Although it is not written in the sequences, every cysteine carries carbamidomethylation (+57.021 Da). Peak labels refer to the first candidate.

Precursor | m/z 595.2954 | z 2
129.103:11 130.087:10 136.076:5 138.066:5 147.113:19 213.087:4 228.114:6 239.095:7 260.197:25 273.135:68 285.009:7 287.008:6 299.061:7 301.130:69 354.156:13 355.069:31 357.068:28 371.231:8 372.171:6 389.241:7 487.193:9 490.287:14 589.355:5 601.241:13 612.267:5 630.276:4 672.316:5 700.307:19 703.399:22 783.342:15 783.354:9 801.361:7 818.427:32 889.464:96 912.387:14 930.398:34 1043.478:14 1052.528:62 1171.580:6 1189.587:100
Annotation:
- 147.113: y1
- 260.197: y2
- 389.241: y3
- 490.287: y4
- 589.355: y5
- 703.399: y6
- 818.427: y7
- 889.464: y8
- 1052.528: y9
- 301.130: b2
- 372.171: b3
- 487.193: b4
- 601.241: b5
- 700.307: b6
- 801.361: b7
- 930.398: b8
- 1043.478: b9
- 129.103: y1-H2O
- 130.087: y1-NH3
- 371.231: y3-H2O
- 354.156: b3-H2O
- 783.342: b7-H2O
- 912.387: b8-H2O
- 273.135: a2
- 672.316: a6
- 1189.587: precursor
- 136.076: Y immonium
First choice: HYAN(+0.98)NVTELK (prob. 98%)
Molecular formula: C52H80N14O18 | Error: -1.1 ppm | Bond coverage: 9 of 9 | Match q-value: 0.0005 | Stretches of unproven order: none

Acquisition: Species in the dataset: Spodoptera frugiperda and Trichoplusia ni. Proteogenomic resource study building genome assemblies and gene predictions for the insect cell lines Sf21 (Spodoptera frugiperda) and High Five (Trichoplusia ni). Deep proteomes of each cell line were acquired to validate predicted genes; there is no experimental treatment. Recorded for this sample: strain: High Five; material: cells; extract: tryptic peptides, high pH reversed-phase prefractionated; method: MaxQuant Andromeda peak list, HCD FTMS. enzyme=trypsin. Fragments with a clear isotope pattern were recalculated as singly charged ions.